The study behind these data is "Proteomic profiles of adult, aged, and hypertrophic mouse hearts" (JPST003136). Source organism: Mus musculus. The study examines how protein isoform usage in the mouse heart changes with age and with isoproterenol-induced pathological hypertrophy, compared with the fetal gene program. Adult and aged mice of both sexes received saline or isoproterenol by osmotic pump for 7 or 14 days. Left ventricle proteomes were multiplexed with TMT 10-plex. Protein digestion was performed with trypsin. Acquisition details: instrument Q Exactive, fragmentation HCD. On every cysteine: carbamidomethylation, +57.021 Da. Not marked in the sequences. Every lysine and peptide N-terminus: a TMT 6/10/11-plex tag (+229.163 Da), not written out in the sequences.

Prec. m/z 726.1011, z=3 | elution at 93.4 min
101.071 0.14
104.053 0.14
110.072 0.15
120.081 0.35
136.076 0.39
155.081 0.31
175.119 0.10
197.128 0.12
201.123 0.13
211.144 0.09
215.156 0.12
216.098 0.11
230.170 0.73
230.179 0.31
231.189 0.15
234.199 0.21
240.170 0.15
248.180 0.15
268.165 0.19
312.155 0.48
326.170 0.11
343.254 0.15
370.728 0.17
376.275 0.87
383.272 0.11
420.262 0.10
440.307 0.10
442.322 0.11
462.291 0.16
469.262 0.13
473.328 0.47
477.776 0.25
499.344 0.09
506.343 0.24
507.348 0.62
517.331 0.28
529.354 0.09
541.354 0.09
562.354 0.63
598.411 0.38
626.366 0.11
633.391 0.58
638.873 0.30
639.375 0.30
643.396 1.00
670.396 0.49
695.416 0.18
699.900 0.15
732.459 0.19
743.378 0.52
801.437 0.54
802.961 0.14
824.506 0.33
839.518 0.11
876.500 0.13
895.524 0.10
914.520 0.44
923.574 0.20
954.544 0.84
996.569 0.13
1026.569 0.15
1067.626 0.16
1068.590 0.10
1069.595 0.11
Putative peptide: IVSNPVDILTYVAWK
Certainty: 0.99
Monoisotopic mass: 2175.2709 Da | Precursor mass error: +4.8 ppm | Explained intensity: 41% | Organism: Mus musculus | Cleavage: one end was not made by the enzyme | Order not shown by the fragments: P5-V6
Fragment assignments:
643.396,b4
376.275,y1
954.544,b7
230.170,tag ion
562.354,y2
633.391,y3
312.155,int PVD
136.076,Y immonium
639.375,int PVDILT
732.459,y4
1067.626,b8
343.254,b1
996.569,y6
839.518,b6
442.322,b2
626.366,b4-NH3
895.524,y5
529.354,b3